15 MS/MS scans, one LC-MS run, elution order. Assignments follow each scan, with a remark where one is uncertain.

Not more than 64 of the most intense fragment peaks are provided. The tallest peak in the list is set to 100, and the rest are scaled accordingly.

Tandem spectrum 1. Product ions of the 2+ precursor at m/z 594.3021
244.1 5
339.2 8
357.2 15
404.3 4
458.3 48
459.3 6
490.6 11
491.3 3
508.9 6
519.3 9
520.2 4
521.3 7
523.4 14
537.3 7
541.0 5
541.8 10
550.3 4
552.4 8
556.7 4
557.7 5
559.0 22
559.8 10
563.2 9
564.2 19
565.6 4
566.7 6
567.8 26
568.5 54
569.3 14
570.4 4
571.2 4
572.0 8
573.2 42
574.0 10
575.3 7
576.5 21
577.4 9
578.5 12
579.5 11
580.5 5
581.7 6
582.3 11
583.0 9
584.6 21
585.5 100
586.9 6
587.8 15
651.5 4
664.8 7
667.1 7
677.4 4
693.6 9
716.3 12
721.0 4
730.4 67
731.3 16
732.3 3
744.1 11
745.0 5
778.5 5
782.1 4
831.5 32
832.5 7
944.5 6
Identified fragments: -
Leading candidate: unknown
Precursor neutral mass: 1186.590 Da

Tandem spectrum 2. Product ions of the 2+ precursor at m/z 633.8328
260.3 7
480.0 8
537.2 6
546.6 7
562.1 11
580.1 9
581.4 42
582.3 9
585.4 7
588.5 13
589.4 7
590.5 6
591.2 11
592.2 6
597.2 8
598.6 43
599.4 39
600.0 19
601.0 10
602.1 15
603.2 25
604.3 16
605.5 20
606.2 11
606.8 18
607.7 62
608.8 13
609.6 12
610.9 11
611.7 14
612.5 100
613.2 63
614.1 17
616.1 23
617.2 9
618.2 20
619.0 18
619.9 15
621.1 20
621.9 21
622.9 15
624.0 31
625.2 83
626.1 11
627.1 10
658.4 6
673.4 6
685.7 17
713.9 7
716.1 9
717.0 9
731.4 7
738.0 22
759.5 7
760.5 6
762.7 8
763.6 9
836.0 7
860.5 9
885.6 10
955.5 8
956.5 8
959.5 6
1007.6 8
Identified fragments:
260.3  y2
603.2  y5
731.4  y6
860.5  y7
959.5  y8
562.1  y9²⁺
1007.6  b8
585.4  y5-H2O
625.2  parent-H2O²⁺
Leading candidate: (carb)-TYVEKVDELK [about even, 40%]
Precursor neutral mass: 1265.651 Da

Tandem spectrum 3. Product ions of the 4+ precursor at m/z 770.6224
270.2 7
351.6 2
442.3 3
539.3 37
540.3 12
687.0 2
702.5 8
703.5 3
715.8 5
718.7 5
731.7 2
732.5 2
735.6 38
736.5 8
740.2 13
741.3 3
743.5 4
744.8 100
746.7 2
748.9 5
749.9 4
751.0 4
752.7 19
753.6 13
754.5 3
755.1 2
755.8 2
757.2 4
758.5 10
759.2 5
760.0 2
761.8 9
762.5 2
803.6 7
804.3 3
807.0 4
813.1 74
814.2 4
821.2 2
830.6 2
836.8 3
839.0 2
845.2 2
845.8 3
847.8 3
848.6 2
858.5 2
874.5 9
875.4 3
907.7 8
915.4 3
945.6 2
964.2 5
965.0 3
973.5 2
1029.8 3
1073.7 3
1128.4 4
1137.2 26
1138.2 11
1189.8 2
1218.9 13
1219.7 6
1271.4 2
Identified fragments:
442.3  y4
539.3  y5
702.5  y6
830.6  y7
743.5  b8
874.5  b9
973.5  b10
1189.8  b22²⁺
1271.4  b23²⁺
540.3  y5 M+1
703.5  y6 M+1
875.4  b9 M+1
Leading candidate: SGDAAIVEMVPGKPM(cam)C(cam)VESFSQYPPLGR [less likely, 25%] or SGDAAIVEMVPGKPMC(cam)VE(cam)SFSQYPPLGR [less likely, 10%]
Precursor neutral mass: 3078.460 Da

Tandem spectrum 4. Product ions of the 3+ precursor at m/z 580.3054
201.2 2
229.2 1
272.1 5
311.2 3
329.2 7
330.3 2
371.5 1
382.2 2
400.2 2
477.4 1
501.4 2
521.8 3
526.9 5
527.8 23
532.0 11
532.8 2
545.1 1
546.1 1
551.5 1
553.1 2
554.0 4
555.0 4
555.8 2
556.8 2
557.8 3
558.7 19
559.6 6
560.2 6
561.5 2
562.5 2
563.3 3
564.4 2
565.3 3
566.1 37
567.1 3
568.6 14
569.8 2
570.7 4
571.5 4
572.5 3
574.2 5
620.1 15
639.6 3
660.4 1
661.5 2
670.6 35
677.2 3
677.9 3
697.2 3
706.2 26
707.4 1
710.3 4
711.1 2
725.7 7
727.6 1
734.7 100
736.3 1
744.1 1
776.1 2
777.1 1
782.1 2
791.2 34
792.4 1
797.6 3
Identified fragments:
526.9  y9²⁺
620.1  y10²⁺
670.6  y11²⁺
706.2  y12²⁺
734.7  y13²⁺
791.2  y14²⁺
527.8  y14³⁺
272.1  b2
329.2  b3
400.2  b4
311.2  b3-H2O
Leading candidate: (carb)-DLGATWVVLGHSERR [more likely than not, 80%]
Precursor neutral mass: 1737.894 Da

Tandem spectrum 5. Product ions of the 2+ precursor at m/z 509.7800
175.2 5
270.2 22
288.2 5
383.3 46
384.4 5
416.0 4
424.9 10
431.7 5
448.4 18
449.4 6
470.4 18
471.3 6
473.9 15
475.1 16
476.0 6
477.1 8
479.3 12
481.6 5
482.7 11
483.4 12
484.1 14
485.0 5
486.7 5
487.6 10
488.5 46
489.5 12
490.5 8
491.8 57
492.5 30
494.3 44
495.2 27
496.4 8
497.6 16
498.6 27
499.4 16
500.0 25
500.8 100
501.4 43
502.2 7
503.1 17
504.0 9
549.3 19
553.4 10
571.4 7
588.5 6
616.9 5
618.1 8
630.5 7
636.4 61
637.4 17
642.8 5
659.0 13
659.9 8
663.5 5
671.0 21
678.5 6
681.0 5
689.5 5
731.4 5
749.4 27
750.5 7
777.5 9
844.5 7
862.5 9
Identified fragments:
175.2  y1
448.4  y4
549.3  y5
636.4  y6
749.4  y7
862.5  y8
270.2  b2
383.3  b3
470.4  b4
571.4  b5
731.4  y7-H2O
553.4  b5-H2O
500.8  parent-H2O²⁺
384.4  b3 M+1
449.4  y4 M+1
471.3  b4 M+1
637.4  y6 M+1
750.5  y7 M+1
Leading candidate: (carb)-LLLSTDSAR [highly likely, 90%]
Chemical formula: C42H75N13O16
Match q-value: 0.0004
Precursor neutral mass: 1017.545 Da

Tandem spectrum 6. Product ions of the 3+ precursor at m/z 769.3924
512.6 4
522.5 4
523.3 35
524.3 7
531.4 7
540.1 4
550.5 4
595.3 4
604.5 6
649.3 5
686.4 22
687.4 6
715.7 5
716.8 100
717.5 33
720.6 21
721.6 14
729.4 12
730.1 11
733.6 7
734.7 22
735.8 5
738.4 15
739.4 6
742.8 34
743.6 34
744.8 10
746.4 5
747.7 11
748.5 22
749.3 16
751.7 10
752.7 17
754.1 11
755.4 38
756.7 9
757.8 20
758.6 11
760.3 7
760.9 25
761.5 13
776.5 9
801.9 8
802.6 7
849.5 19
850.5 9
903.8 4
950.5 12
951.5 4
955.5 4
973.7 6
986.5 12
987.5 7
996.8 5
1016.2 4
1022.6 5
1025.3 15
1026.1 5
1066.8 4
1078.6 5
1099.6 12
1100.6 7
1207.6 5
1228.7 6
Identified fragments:
523.3  y4
686.4  y5
849.5  y6
950.5  y7
1078.6  y8
1207.6  y9
604.5  y9²⁺
717.5  y11²⁺
903.8  y14²⁺
1025.3  y17²⁺
776.5  b7
986.5  b9
1099.6  b10
550.5  b10²⁺
1228.7  b11
729.4  b13²⁺
1066.8  b18²⁺
720.6  b13-H2O²⁺
524.3  y4 M+1
687.4  y5 M+1
850.5  y6 M+1
951.5  y7 M+1
1100.6  b10 M+1
Leading candidate: (carb)-TLGGEKFPLIEQTYYPNHR [highly likely, 85%]
Chemical formula: C105H156N28O31
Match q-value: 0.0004
Precursor neutral mass: 2305.155 Da

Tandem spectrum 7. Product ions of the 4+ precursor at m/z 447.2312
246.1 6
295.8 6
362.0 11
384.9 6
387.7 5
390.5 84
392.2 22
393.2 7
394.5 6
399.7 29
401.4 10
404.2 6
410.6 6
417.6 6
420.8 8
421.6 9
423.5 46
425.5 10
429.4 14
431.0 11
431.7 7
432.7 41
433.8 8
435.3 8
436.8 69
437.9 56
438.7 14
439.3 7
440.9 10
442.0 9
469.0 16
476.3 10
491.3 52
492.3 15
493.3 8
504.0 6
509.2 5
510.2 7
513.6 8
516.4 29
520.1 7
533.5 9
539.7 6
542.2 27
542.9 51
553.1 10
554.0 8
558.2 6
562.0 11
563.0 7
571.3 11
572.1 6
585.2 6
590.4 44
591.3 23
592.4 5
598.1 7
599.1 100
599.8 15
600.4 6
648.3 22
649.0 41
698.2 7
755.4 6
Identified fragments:
392.2  y3
491.3  y4
590.4  y5
476.3  b3
469.0  b6²⁺
542.2  b7²⁺
599.1  b8²⁺
648.3  b9²⁺
432.7  b9³⁺
533.5  b7-H2O²⁺
393.2  y3 M+1
492.3  y4 M+1
591.3  y5 M+1
Leading candidate: (carb)-FREWHHFLVVNMK [about even, 50%]
Precursor neutral mass: 1784.896 Da

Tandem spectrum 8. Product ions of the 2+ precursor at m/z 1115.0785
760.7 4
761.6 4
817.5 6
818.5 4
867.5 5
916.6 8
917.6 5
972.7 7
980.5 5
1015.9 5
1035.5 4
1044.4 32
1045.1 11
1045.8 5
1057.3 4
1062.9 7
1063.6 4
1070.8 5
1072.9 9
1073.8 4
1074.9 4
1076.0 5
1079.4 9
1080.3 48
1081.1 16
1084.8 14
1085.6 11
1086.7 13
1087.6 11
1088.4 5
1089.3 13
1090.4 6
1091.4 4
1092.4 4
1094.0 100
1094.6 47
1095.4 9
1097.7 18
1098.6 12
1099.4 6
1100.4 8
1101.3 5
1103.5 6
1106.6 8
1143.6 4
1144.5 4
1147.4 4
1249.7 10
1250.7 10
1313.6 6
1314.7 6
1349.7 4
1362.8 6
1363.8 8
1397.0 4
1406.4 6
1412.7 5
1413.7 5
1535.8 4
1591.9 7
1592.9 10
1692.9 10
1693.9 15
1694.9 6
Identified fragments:
817.5  y7
916.6  y8
1086.7  y10
1249.7  y11
1362.8  y12
1591.9  y15
1692.9  y16
1044.4  y20²⁺
867.5  b9
980.5  b10
1143.6  b11
1313.6  b13
1412.7  b14
818.5  y7 M+1
917.6  y8 M+1
1087.6  y10 M+1
1314.7  b13 M+1
1413.7  b14 M+1
Leading candidate: (carb)-VGSHITGGDIYGIVNENSLIK [less likely, 35%]
Precursor neutral mass: 2228.142 Da

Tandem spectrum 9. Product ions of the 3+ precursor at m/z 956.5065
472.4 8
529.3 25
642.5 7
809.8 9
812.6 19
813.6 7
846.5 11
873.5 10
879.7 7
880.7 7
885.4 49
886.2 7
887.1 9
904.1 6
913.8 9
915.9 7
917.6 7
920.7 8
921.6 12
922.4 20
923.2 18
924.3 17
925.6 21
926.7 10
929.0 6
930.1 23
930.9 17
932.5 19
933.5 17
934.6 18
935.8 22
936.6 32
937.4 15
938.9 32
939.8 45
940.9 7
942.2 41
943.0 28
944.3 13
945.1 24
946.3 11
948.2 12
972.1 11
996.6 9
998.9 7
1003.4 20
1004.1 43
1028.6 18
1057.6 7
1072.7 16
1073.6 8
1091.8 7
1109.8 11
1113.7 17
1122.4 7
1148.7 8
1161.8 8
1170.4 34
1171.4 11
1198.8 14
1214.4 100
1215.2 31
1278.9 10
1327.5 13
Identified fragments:
472.4  y4
529.3  y5
642.5  y6
812.6  y8
925.6  y9
996.6  y10
1109.8  y11
1004.1  y20²⁺
1072.7  y21²⁺
1122.4  y22²⁺
1214.4  y24²⁺
1278.9  y25²⁺
885.4  y26³⁺
936.6  b18²⁺
972.1  b19²⁺
1028.6  b20²⁺
1170.4  b23²⁺
1198.8  b24²⁺
1091.8  y11-H2O
1003.4  b9-H2O
1327.5  y26²⁺ or b12-H2O
813.6  y8 M+1
926.7  y9 M+1
Leading candidate: (carb)-GNPEPSVHC(cam)ARPEGGAVLALGLLGPVTR [more likely than not, 75%]
Precursor neutral mass: 2866.498 Da

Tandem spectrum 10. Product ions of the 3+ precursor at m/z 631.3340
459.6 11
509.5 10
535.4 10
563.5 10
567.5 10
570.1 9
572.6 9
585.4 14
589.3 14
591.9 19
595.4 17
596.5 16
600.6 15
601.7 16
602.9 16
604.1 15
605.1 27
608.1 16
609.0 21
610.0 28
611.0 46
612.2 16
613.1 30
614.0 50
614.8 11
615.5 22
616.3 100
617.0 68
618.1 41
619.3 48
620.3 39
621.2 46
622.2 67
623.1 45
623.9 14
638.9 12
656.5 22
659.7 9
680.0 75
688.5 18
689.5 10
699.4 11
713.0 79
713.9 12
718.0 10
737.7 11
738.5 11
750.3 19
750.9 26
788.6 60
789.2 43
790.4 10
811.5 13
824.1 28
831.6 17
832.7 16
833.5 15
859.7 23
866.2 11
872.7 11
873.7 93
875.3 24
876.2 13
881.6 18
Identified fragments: -
Leading candidate: none found
Precursor neutral mass: 1890.980 Da

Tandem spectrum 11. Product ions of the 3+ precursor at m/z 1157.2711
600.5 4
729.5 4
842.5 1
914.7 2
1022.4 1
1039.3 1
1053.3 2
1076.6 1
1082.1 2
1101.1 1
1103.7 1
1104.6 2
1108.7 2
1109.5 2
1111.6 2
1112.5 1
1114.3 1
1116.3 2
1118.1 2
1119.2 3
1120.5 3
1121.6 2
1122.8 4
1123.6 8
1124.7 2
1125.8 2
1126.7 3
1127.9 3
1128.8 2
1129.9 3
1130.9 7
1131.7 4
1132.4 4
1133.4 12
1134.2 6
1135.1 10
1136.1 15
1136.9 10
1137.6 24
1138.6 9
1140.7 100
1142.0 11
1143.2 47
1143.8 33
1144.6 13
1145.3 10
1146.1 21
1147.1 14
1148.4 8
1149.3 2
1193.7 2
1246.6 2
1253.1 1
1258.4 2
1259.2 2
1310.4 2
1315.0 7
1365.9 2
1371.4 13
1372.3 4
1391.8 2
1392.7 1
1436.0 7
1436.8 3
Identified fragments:
600.5  y5
729.5  y6
1258.4  b23²⁺
1315.0  b24²⁺
1371.4  b25²⁺
1436.0  b26²⁺
Leading candidate: (carb)-YIAIASTTVETAEPEKEVEPALELLEPIDQK [less likely, 25%]
Precursor neutral mass: 3468.791 Da

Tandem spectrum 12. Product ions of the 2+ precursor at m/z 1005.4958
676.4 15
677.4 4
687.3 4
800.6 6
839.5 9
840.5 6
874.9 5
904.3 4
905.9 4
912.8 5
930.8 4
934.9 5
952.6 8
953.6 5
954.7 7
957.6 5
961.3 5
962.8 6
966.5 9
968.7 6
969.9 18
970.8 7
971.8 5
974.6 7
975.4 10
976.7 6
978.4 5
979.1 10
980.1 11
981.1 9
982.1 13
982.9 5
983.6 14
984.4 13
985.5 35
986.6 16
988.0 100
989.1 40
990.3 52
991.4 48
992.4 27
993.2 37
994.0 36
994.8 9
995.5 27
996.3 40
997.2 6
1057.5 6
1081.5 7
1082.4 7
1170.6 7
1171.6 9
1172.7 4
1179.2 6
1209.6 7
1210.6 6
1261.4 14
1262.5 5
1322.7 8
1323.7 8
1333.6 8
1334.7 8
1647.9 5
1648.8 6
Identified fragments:
676.4  y6
839.5  y7
952.6  y8
1081.5  y9
1323.7  y11
687.3  b6
800.6  b7
1171.6  b10
1334.7  b11
1648.8  b14
996.3  parent-H2O²⁺
677.4  y6 M+1
953.6  y8 M+1
1172.7  b10 M+1
Leading candidate: NMAEQIIQ(deam)EIYSQVQSK [less likely, 35%] or NMAEQIIQEIYSQ(deam)VQSK [less likely, 10%] or NMAEQIIQEIYSQVQ(deam)SK [less likely, 5%]
Precursor neutral mass: 2008.977 Da

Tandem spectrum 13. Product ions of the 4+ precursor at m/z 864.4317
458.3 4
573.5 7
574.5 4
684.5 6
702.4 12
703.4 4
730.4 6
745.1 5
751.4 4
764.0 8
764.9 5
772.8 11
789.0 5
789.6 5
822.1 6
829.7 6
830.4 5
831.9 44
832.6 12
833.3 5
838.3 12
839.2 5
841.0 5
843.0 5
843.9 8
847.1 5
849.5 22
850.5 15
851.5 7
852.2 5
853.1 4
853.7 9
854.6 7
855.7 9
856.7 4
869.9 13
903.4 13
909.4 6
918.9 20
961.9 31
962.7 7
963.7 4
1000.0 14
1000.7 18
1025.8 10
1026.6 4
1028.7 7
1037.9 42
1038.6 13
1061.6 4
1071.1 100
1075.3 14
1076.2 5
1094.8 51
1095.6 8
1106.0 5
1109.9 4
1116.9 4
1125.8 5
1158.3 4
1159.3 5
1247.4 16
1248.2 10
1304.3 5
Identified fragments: -
Leading candidate: not identified
Precursor neutral mass: 3453.698 Da

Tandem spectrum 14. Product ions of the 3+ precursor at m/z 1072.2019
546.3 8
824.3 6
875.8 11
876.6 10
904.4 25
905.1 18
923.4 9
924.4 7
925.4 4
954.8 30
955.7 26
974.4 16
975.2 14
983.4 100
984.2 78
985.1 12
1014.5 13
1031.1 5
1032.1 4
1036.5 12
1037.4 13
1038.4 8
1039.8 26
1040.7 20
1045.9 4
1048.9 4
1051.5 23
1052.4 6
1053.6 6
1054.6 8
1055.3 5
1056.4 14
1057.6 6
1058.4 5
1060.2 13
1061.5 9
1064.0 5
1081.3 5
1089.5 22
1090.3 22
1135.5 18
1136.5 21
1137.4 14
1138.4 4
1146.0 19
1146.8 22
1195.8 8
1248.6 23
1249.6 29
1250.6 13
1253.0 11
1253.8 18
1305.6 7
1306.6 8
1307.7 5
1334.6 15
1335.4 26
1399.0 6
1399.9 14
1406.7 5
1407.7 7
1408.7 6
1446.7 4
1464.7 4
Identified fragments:
1406.7  y13
875.8  y16²⁺
904.4  y17²⁺
954.8  y18²⁺
983.4  y19²⁺
1039.8  y20²⁺
1146.0  y22²⁺
1253.0  y24²⁺
1334.6  y25²⁺
1399.0  y26²⁺
1014.5  y28³⁺
Leading candidate: (carb)-MDEEYDVIVLGTGLTEC(cam)ILSGIMSVNGKK [less likely, 35%]
Precursor neutral mass: 3213.584 Da

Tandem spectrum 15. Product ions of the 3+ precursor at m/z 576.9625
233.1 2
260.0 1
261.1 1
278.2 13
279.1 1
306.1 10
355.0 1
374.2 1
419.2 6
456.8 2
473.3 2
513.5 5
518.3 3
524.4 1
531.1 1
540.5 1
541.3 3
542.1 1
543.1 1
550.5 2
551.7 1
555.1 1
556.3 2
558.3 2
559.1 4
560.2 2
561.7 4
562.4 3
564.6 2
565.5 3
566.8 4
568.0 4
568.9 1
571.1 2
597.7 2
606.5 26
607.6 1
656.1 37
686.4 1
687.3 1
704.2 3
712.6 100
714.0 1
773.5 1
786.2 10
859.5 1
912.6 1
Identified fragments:
513.5  y8²⁺
606.5  y9²⁺
656.1  y10²⁺
712.6  y11²⁺
786.2  y12²⁺
306.1  b2
419.2  b3
518.3  b4
278.2  a2
Leading candidate: (cam)-TFLVWINEEDHLR [highly likely, 85%]
Chemical formula: C79H117N21O23
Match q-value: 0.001
Precursor neutral mass: 1727.866 Da

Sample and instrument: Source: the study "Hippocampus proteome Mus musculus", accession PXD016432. Organism(s): Mus musculus. Hippocampus total protein extracted, in-solution digested with trypsin/LysC; nanoLC C18 gradient 3–40% acetonitrile over 50 min, Orbitrap Fusion, data-dependent top-40 CID/HCD; MaxQuant label-free quantification. The protease here was trypsin. Acquisition: CID on Orbitrap Fusion ETD. Expect fragment mass errors of up to 0.5 m/z.